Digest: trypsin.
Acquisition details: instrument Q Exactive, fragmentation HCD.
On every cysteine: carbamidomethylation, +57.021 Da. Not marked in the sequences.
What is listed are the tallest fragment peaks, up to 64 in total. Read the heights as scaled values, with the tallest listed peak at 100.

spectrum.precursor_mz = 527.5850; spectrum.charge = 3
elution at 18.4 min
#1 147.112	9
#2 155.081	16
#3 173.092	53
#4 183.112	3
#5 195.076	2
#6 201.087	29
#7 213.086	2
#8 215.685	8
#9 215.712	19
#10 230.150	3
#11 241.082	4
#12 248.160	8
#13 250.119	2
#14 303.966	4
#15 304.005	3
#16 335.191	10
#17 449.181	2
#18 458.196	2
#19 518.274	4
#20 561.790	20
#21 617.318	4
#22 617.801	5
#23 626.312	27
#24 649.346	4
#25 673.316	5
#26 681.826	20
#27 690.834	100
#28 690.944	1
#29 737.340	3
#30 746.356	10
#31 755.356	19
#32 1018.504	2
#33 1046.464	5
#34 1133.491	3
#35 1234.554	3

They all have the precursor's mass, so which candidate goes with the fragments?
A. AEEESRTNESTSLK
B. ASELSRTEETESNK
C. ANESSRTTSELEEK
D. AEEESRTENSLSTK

D, peptide AEEESRTENSLSTK. b and y ions matched: 8 for A, 2 for B, 4 for C and 10 for D.

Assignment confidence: 0.99
Annotation:
m/z 147.11: y1
m/z 173.09: a2
m/z 201.09: b2
m/z 230.15: y2-H2O
m/z 248.16: y2
m/z 335.19: y3
m/z 518.27: y9 2+
m/z 561.79: y10 2+
m/z 617.80: y11-NH3 2+
m/z 626.31: y11 2+
m/z 649.35: y6
m/z 681.83: y12-H2O 2+
m/z 690.83: y12 2+
m/z 746.36: y13-H2O 2+
m/z 755.36: y13 2+